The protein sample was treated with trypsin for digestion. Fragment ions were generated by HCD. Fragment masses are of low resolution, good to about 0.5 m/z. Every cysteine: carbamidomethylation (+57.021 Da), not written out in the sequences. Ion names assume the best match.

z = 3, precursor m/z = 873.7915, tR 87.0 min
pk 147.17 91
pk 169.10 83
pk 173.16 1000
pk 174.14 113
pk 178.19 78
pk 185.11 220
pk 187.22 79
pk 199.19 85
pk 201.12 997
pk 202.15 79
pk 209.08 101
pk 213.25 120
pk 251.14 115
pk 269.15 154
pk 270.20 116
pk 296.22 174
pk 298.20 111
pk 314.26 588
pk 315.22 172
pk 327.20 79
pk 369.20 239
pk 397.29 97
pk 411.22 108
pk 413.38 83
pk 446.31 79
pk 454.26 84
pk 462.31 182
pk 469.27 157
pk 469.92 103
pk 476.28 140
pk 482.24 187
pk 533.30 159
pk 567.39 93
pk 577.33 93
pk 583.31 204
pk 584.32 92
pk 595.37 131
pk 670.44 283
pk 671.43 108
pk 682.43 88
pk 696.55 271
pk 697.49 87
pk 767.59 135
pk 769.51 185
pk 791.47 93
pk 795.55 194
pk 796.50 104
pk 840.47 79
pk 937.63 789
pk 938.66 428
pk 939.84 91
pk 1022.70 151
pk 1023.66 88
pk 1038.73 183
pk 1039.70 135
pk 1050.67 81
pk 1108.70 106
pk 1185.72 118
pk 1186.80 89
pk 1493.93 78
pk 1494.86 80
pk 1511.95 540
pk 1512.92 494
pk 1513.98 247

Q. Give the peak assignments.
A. y1 147.17; y4 462.31; y5 533.30; y6 670.44; y7 769.51; y9 937.63; y10 1038.73; y11 1185.72; y14 1511.95; b2 201.12; b3 314.26; b4 413.38; b10 1108.70; b14++ 791.47; y14-H2O 1493.93; b3-H2O 296.22; a2 173.16; y6 13C 671.43; y9 13C 938.66; y10 13C 1039.70; y11 13C 1186.80; y14 13C 1512.92

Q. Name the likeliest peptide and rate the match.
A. SLLVTLACHLPNDFTPAVHASLDK
Reliability: almost certain, 99%